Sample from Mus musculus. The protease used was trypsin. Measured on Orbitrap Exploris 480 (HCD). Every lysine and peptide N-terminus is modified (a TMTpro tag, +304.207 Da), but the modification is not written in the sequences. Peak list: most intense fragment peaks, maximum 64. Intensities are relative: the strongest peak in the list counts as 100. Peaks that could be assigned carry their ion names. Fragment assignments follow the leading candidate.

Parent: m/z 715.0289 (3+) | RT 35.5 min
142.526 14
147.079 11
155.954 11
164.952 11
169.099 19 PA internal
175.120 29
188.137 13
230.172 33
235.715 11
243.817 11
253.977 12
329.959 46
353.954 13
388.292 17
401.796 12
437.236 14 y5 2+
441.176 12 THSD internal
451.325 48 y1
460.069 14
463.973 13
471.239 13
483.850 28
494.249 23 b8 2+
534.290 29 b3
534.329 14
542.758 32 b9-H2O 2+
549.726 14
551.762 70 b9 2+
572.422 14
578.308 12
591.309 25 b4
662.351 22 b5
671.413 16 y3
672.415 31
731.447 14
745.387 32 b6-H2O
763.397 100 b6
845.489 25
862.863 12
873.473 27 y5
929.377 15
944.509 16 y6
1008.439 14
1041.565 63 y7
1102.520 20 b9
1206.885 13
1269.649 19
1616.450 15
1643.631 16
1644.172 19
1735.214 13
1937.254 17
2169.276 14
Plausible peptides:
1. GGDGATHSDPASDGYK - 99%
Theoretical neutral mass: 2142.0475 Da
Precursor mass error: +8.1 ppm
Share of listed intensity explained: 48%
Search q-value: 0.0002